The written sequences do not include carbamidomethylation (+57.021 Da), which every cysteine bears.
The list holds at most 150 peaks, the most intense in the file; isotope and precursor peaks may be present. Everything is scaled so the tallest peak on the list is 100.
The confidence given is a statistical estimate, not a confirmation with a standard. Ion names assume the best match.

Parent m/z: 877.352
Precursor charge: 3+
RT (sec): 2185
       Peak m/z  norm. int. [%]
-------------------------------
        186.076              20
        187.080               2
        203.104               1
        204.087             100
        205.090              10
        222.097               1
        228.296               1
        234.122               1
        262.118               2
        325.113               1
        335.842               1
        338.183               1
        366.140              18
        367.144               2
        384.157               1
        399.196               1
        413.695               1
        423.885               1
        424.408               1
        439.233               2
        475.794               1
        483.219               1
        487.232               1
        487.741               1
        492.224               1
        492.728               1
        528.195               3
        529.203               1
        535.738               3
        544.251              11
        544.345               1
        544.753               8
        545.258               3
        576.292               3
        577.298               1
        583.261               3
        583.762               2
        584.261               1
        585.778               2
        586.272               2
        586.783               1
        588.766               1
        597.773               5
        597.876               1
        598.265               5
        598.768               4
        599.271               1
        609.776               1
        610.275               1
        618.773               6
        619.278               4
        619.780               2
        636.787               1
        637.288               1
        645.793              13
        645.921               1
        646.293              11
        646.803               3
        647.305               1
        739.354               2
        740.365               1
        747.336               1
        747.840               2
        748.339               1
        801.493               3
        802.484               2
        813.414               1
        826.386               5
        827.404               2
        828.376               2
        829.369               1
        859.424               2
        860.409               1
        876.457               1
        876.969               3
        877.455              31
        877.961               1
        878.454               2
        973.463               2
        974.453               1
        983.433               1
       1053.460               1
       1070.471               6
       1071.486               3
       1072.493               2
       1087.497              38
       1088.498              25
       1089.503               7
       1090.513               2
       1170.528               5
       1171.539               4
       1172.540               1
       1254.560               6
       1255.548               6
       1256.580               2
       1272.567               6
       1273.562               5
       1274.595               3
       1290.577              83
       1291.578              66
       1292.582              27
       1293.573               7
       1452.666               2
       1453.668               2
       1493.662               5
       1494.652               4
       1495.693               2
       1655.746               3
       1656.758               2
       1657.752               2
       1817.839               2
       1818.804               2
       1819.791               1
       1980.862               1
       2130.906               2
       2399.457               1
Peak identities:
  186.076 ox HexNAc-H2O
  187.080 ox HexNAc-H2O 13C
  204.087 ox HexNAc
  205.090 ox HexNAc 13C
  234.122 a(2)
  262.118 b(2)
  366.140 ox HexHexNAc
  367.144 ox HexHexNAc 13C
  439.233 y(3)
  528.195 ox Hex2HexNAc
  529.203 ox Hex2HexNAc 13C
  544.251 Y0(2+)
  544.753 Y0(2+) 13C
  545.258 Y0(2+) 13C2
  576.292 y(4)
  577.298 y(4) 13C
  645.793 Y1(2+)
  646.293 Y1(2+) 13C
  739.354 y(5)
  747.336 Y2(2+)
  747.840 Y2(2+) 13C
  748.339 Y2(2+) 13C2
  826.386 y(6)
  973.463 y(7)
  1087.497 Y0
  1088.498 Y0 13C
  1089.503 Y0 13C2
  1090.513 Y0 13C3
  1290.577 Y1
  1291.578 Y1 13C
  1292.582 Y1 13C2
  1493.662 Y2
  1494.652 Y2 13C
Interpretation: N(HexNAc2Hex7)FSYHTYR at M+2
Chance of being right: 90%
PTMs: an N-glycan of composition HexNAc2Hex7 on N1
Chemical formula: C108H162N16O59
Calculated mass: 2627.0168 Da
Matched intensity: 71%
Backbone bonds with an ion: 5 of 7

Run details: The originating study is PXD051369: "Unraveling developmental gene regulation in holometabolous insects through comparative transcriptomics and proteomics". This sample is of Bombyx mori origin. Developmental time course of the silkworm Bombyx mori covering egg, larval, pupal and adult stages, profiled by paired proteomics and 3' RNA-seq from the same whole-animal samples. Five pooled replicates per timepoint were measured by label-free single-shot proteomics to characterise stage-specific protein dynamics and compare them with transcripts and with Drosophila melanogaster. Sample conditions: material: whole animal; time: egg, freshly laid (white); stage: egg. Protease used: trypsin. Fragment spectra were generated by HCD and measured on Orbitrap Exploris 480.